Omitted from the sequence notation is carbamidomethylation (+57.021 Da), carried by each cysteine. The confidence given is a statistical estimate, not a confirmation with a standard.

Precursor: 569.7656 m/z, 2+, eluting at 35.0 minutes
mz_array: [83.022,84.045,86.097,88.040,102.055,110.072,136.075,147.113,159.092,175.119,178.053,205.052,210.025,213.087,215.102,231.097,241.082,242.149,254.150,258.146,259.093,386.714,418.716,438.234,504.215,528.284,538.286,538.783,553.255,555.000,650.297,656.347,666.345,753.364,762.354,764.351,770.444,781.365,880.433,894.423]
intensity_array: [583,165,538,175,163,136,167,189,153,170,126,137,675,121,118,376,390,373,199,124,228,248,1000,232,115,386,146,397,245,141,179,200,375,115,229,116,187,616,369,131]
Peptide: EEVDLDYQK
ID confidence: 0.99
Also possible: none
Mods: none
Elemental formula: C49H75N11O20
Calculated monoisotopic mass: 1137.5190 Da
Precursor mass error: -2.1 ppm
Backbone bonds with an ion: 6 of 8
From protein: Membrane protein (pilM, P74186)
Residues: 124-132
Stretches of unproven order: Y7-Q8
What each peak is:
84.045 → Imm-E-H2O
86.097 → Imm-L/I
88.040 → Imm-D
102.055 → a(1)
136.075 → Imm-Y
147.113 → y(1)
231.097 → a(2)
241.082 → b(2)-H2O
258.146 → y(2)-NH3
259.093 → b(2)
438.234 → y(3)
553.255 → y(4)
666.345 → y(5)
764.351 → y(6)-NH3
781.365 → y(6)
880.433 → y(7)

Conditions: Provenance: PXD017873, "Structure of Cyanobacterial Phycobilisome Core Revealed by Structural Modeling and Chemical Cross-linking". Taxonomy: Synechocystis sp. PCC 6803 substr. GT-S. Phycobilisome core was cross-linked with BS3-H12/D12 (10-, 50- or 100-fold excess), quenched with Tris, desalted and acetone precipitated. It was reduced with TCEP, alkylated with iodoacetamide and digested with Lys-C and trypsin, then analysed by LC-MS/MS on a Q Exactive HF. Digestion protease: trypsin. Mass spectrometer: Q Exactive HF.